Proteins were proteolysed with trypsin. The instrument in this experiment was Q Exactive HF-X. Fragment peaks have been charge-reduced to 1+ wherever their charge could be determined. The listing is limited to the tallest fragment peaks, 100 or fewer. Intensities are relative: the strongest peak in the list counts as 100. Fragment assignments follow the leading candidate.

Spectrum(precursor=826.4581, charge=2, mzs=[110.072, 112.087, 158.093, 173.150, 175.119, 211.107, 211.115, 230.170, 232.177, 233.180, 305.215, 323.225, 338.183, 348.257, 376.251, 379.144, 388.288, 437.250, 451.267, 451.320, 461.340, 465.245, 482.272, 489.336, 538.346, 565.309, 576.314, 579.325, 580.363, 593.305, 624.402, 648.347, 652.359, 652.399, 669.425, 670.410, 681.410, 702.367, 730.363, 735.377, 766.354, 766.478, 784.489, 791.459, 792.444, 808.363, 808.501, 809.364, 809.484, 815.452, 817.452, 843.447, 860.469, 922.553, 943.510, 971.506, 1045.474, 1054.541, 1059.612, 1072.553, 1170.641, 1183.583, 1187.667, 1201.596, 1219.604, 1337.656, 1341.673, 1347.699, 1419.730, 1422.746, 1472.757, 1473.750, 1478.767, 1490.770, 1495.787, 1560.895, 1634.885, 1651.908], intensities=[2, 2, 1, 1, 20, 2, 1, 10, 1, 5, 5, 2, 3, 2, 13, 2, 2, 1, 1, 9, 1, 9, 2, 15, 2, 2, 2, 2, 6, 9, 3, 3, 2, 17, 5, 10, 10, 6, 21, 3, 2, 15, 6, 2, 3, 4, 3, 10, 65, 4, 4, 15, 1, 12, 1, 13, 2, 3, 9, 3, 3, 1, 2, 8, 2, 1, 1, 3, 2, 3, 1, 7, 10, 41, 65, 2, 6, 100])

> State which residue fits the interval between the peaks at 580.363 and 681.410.
A residue mass of 101.048, that of threonine (T), matches the observed gap of 101.047.

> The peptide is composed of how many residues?
A total of 8 residues.

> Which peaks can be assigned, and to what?
110.07 is imm(H), 305.22 is tag ion, 437.25 is a1, 451.32 is y1, 465.25 is b1, 565.31 is a2, 580.36 is y2, 593.31 is b2, 681.41 is y3, 702.37 is a3, 730.36 is b3, 791.46 is y4-H2O, 792.44 is y4-NH3, 815.45 is a4, 817.45 is precursor-H2O^2, 843.45 is b4, 922.55 is y5, 943.51 is a5, 971.51 is b5, 1054.54 is b6-H2O, 1059.61 is y6, 1072.55 is b6, 1170.64 is y7-NH3, 1183.58 is b7-H2O, 1187.67 is y7, 1201.60 is b7, 1651.91 is precursor

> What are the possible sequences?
{"(+304.21)-C(+57.02)QHLQTEK(+304.21)": "99%"}

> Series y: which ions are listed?
y1, y2, y3, y5, y6 and y7.

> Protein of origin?
Myosin-9 (MYH9, A0A9F2QYK1), residues 931 to 938.